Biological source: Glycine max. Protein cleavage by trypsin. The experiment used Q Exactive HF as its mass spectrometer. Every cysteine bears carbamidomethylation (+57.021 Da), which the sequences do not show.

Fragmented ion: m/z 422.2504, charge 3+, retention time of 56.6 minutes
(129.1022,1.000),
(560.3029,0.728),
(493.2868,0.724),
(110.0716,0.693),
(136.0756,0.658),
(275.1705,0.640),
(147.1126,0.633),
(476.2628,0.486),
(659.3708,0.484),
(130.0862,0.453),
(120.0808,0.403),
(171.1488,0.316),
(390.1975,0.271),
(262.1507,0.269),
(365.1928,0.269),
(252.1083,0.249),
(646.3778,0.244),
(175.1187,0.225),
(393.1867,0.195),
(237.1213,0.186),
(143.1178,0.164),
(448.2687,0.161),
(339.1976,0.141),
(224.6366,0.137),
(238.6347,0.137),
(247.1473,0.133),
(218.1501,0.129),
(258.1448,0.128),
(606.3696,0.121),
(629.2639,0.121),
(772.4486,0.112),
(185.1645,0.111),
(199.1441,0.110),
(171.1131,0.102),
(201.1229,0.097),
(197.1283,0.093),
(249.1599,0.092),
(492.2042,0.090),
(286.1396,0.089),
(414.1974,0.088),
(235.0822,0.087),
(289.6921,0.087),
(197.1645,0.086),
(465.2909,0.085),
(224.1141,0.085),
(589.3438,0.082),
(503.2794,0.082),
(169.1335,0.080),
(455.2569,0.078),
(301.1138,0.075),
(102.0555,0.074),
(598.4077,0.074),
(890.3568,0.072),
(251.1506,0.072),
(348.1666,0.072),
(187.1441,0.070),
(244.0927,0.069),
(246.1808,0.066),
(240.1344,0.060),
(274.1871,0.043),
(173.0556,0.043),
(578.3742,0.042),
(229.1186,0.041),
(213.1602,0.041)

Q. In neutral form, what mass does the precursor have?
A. M = (m/z − 1.00728) × 3 = 1263.729 Da.

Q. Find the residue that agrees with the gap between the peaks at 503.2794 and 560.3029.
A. Difference 57.0235, in line with glycine (G) (residue mass 57.0215).

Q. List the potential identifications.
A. KINHLVGLDGAK
How sure: 99%

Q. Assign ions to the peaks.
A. {"129.10": "y1-H2O", "560.30": "y6", "493.29": "b4", "110.07": "Imm-H", "275.17": "y3", "147.11": "y1", "476.26": "b4-NH3", "659.37": "y7", "130.09": "y1-NH3", "390.20": "y4", "365.19": "int INH", "252.11": "int NH", "143.12": "int GL-CO", "238.63": "b4-NH3^2", "247.15": "b4^2", "218.15": "y2", "258.14": "y3-NH3", "606.37": "b5", "772.45": "y8", "185.16": "int LV-CO", "171.11": "int GL", "201.12": "y2-NH3", "286.14": "int GLD", "465.29": "a4", "224.11": "int NH-CO", "589.34": "b5-NH3", "503.28": "y5", "455.26": "y9^2", "251.15": "int HL", "244.09": "int DGA", "173.06": "int DG", "578.37": "a5", "229.12": "int LD", "213.16": "int LV"}

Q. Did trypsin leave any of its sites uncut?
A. The count is 1, after K1.

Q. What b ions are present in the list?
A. b4 and b5.

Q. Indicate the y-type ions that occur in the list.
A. y1, y2, y3, y4, y5, y6, y7, y8 and y9.

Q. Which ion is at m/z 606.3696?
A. The ion at m/z 606.3696 is b5, corresponding to the first 5 residues (KINHL), charge 1+.